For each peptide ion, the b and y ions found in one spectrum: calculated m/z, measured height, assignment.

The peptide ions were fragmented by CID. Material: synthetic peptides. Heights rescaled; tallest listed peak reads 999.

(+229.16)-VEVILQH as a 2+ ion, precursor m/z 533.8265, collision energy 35
[156.077,130] y1
[284.135,40] y2
[329.239,20] b1
[397.219,80] y3
[458.281,80] b2
[510.303,90] y4
[557.350,150] b3
[609.372,30] y5
[670.434,539] b4
[738.414,20] y6
[783.518,500] b5
[911.576,999] b6

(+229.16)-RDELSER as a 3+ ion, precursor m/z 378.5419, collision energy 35
[175.119,330] y1
[193.639,80] b1(2+)
[196.100,10] y3(2+)
[251.153,569] b2(2+)
[252.642,30] y4(2+)
[304.162,60] y2
[315.674,450] b3(2+)
[317.164,20] y5(2+)
[372.216,130] b4(2+)
[374.677,10] y6(2+)
[391.194,400] y3
[415.732,210] b5(2+)
[480.253,999] b6(2+)
[501.298,20] b2
[504.278,290] y4
[633.320,140] y5
[748.347,10] y6

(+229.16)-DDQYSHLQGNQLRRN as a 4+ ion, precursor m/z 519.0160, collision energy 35
[223.135,29] y3(2+)
[345.197,100] b1
[412.562,457] y10(3+)
[429.239,100] y7(2+)
[441.573,200] y11(3+)
[460.224,685] b2
[488.222,414] b6(2+)
[493.268,999] y8(2+)
[495.927,71] y12(3+)
[538.613,228] y13(3+)
[544.764,100] b7(2+)
[549.810,657] y9(2+)
[576.956,114] y14(3+)
[588.283,642] b3
[595.634,43] b13(3+)
[608.793,128] b8(2+)
[618.339,871] y10(2+)
[637.304,57] b9(2+)
[647.668,14] b14(3+)
[661.855,342] y11(2+)
[686.406,43] y5
[694.326,57] b10(2+)
[743.387,114] y12(2+)
[751.346,300] b4
[758.355,29] b11(2+)
[838.378,328] b5
[975.437,14] b6

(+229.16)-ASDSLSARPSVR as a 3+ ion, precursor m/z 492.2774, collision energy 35
[175.119,190] y1
[229.640,70] y4(2+)
[274.187,20] y2
[301.207,40] b1
[307.690,20] y5(2+)
[343.209,80] y6(2+)
[361.219,20] y3
[386.725,70] y7(2+)
[388.239,50] b2
[443.267,40] y8(2+)
[458.272,500] y4
[503.266,999] b3
[509.280,230] b8(2+)
[544.296,50] y10(2+)
[557.806,20] b9(2+)
[587.812,110] y11(2+)
[590.298,350] b4
[601.322,250] b10(2+)
[614.373,50] y5
[650.857,719] b11(2+)
[685.410,30] y6
[703.382,200] b5
[772.442,40] y7
[790.414,50] b6
[861.452,30] b7

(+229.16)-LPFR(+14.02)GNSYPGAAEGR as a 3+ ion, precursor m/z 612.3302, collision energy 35
[232.140,210] y2
[329.169,90] y7(2+)
[343.254,160] b1
[361.183,10] y3
[379.250,50] b4(2+)
[407.760,20] b5(2+)
[432.220,20] y4
[440.307,20] b2
[464.782,20] b6(2+)
[503.257,30] y5
[508.298,90] b7(2+)
[539.749,30] y11(2+)
[560.279,70] y6
[587.375,110] b3
[589.830,280] b8(2+)
[624.808,20] y12(2+)
[638.356,20] b9(2+)
[657.331,420] y7
[666.867,100] b10(2+)
[698.342,20] y13(2+)
[702.385,240] b11(2+)
[737.904,370] b12(2+)
[746.868,609] y14(2+)
[757.492,10] b4
[802.425,999] b13(2+)
[820.395,70] y8
[830.936,100] b14(2+)
[907.427,20] y9
[1015.589,10] b7
[1021.470,20] y10
[1078.491,40] y11
[1178.652,50] b8

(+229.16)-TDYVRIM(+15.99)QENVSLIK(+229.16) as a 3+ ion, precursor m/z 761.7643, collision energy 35
[376.276,666] y1
[446.245,666] b2
[489.360,666] y2
[689.476,999] y4
[902.587,333] y6
[919.524,999] y13(2+)
[1031.630,999] y7

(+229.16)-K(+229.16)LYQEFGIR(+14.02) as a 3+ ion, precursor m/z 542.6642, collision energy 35
[189.135,270] y1
[294.218,210] b1(2+)
[302.219,40] y2
[318.179,10] y5(2+)
[350.760,270] b2(2+)
[359.240,60] y3
[382.208,30] y6(2+)
[432.291,420] b3(2+)
[463.740,10] y7(2+)
[496.321,220] b4(2+)
[506.309,440] y4
[520.282,170] y8(2+)
[560.842,450] b5(2+)
[587.428,40] b1
[634.376,280] b6(2+)
[635.351,190] y5
[662.887,999] b7(2+)
[700.512,50] b2
[719.429,569] b8(2+)
[763.410,200] y6
[863.576,30] b3
[926.473,160] y7
[991.634,10] b4
[1039.557,90] y8
[1324.767,10] b7

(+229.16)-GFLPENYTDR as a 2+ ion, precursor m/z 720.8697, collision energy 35
[287.192,130] b1
[290.146,20] y2
[391.194,30] y3
[434.260,599] b2
[504.243,20] y8(2+)
[547.344,999] b3
[554.257,60] y4
[644.397,20] b4
[668.300,569] y5
[773.440,490] b5
[797.342,30] y6
[887.482,230] b6
[894.395,909] y7
[1007.479,250] y8
[1050.546,150] b7
[1151.593,70] b8
[1154.548,100] y9
[1266.620,679] b9